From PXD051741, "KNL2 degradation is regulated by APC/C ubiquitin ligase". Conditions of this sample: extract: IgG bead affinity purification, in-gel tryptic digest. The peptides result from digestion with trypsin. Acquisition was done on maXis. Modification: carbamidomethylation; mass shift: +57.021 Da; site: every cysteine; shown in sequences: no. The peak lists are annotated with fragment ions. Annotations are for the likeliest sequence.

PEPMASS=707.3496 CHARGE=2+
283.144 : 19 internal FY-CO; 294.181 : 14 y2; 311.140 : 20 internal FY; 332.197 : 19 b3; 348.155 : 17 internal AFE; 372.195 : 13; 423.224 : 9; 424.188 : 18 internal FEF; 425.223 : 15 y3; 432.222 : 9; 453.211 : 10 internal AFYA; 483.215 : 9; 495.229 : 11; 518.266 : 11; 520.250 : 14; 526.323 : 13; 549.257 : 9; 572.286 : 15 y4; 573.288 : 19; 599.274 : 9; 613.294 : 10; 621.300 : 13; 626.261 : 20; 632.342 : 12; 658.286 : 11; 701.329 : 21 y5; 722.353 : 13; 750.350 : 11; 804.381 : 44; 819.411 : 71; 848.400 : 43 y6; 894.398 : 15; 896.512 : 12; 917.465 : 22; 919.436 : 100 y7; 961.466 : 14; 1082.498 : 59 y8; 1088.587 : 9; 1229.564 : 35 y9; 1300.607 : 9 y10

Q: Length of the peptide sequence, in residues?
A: It contains 11 residues.

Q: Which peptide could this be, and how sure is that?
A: LAFYAFEFMFK
Confidence in the match: confident, 99%
Not ruled out: none found
Another precursor seems to contribute: AVEILEQLVETGSETMDVR (3+), giving y4 520.250, b5 526.323, y5 621.300, y8 894.398, b8 896.512